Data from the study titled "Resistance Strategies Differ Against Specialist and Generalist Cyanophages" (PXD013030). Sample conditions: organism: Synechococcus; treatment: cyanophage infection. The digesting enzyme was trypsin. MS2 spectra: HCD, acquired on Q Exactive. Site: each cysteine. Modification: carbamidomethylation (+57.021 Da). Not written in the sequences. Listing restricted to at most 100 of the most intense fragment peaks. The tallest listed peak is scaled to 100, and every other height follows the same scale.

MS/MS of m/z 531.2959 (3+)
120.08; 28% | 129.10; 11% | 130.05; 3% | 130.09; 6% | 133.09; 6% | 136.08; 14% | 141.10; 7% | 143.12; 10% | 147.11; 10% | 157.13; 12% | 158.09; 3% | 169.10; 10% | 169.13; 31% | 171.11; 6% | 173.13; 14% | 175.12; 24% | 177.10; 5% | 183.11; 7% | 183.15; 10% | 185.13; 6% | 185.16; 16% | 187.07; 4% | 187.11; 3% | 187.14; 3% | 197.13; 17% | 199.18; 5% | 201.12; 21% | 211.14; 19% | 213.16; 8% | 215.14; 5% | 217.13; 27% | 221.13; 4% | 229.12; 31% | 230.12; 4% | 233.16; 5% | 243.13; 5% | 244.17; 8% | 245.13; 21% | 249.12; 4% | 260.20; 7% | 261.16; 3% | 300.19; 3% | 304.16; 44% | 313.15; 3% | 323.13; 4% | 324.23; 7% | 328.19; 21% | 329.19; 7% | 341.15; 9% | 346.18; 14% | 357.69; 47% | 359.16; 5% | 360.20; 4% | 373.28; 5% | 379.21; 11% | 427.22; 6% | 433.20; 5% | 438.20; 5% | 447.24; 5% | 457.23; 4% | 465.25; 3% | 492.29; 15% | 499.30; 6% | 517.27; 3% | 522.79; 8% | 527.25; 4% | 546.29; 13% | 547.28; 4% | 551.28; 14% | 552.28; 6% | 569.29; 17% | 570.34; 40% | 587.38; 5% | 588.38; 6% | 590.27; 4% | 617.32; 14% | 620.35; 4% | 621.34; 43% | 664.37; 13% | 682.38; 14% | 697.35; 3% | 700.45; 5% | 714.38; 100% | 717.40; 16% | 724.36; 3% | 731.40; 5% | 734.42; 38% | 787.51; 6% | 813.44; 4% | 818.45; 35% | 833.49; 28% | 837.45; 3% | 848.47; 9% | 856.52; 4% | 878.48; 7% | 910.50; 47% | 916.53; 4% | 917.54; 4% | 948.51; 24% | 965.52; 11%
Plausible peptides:
1. EGATPLIPVPAIEER	secure
Mods: none; Chemical formula: C71H118N18O23; Calculated monoisotopic mass: 1590.8617 Da; Explained intensity: 32%; Cleavages seen: 11 of 14; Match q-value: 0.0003; Order taken from the database: E1-G2, A3-T4, P5-L6
Interpreted peaks:
- 158.09: y1-NH3
- 175.12: y1
- 187.07: b2
- 230.12: a3
- 304.16: y2
- 324.23: internal PLI
- 341.15: b4-H2O
- 357.69: y6++
- 359.16: b4
- 433.20: y3
- 438.20: b5-H2O
- 447.24: y8-NH3++
- 546.29: y4
- 551.28: b6-H2O
- 569.29: b6
- 617.32: y5
- 664.37: b7-H2O
- 682.38: b7
- 697.35: y6-NH3
- 714.38: y6
- 813.44: y7
- 910.50: y8
Likely interfering peptide: IDVIEIGFR, 2+, precursor 531.30. Ions: b2 229.12, y3 379.21, y4 492.29, y5 621.34, y6 734.42, y7 833.49, y8 948.51